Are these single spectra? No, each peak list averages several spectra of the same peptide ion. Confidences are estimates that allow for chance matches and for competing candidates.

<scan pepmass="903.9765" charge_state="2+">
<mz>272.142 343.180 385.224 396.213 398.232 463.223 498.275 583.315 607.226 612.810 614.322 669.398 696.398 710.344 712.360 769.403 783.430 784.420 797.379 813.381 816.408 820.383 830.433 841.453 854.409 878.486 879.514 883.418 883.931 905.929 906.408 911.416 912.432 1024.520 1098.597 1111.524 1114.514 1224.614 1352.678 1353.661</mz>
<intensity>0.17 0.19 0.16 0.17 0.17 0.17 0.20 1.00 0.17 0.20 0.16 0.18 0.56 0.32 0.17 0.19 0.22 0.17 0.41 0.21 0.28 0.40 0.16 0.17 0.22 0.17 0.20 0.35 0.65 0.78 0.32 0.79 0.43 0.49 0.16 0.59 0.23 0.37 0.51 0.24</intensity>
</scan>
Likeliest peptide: GAAALAGALSLGGSPDSVHR 0.99
PTMs: none | Calculated mass: 1805.9384 Da | Explained intensity: 54% | Cleavages seen: 10 of 19
Peak labels: y4 = 498.275; y6 = 710.344; y7 = 797.379; y8 = 854.409; y9 = 911.416; y10 = 1024.520; y11 = 1111.524; y12 = 1224.614; y12(2+) = 612.810; y14 = 1352.678; y15(2+) = 712.360; b8 = 583.315; b9 = 696.398; b10 = 783.430; b11-H2O = 878.486; y9 13C = 912.432; y14 13C = 1353.661

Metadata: Sample species: Zea mays. The spectra were recorded with CID fragmentation.